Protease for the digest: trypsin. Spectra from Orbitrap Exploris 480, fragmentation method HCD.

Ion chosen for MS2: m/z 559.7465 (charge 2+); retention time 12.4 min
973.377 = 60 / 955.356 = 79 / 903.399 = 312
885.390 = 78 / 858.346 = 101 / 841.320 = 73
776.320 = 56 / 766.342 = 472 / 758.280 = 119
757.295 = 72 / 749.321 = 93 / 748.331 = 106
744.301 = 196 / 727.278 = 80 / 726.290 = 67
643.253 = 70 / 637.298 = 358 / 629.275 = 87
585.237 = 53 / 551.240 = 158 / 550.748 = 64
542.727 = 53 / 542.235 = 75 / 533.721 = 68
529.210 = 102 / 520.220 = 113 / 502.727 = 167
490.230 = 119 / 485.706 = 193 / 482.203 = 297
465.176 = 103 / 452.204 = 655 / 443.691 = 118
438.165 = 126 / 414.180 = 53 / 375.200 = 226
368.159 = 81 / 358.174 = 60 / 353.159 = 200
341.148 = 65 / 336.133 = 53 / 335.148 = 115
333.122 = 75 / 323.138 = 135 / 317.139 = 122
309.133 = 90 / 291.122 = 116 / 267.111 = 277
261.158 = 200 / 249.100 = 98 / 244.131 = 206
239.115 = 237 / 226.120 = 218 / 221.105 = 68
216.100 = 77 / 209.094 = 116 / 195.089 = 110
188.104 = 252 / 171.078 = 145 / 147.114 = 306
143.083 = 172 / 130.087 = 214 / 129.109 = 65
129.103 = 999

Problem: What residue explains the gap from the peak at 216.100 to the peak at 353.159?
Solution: Taking the difference yields 137.059, in agreement with histidine (H), residue mass 137.059.

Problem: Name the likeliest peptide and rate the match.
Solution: NTHEFDNNK (99%)

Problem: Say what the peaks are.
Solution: y1-18 at 129.103, y1-17 at 130.087, y1 at 147.114, a2 at 188.104, b2 at 216.100, int(TH-18) at 221.105, int(TH) at 239.115, y2-17 at 244.131, int(HE-18) at 249.100, y2 at 261.158, int(HE) at 267.111, b3-18 at 335.148, b3-17 at 336.133, b3 at 353.159, y3-17 at 358.174, int(THE) at 368.159, y3 at 375.200, int(HEF) at 414.180, y7-17^2 at 443.691, y7^2 at 452.204, b4-17 at 465.176, b4 at 482.203, y4 at 490.230, y8^2 at 502.727, int(HEFD) at 529.210, prec-18^2 at 550.748, prec-17^2 at 551.240, b5 at 629.275, y5 at 637.298, b6-18 at 726.290, b6-17 at 727.278, b6 at 744.301, y6-18 at 748.331, y6-17 at 749.321, y6 at 766.342, b7-17 at 841.320, b7 at 858.346, y7-18 at 885.390, y7 at 903.399, b8-17 at 955.356

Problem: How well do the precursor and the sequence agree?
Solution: Against the calculated m/z of 559.7467, the error is -0.4 ppm.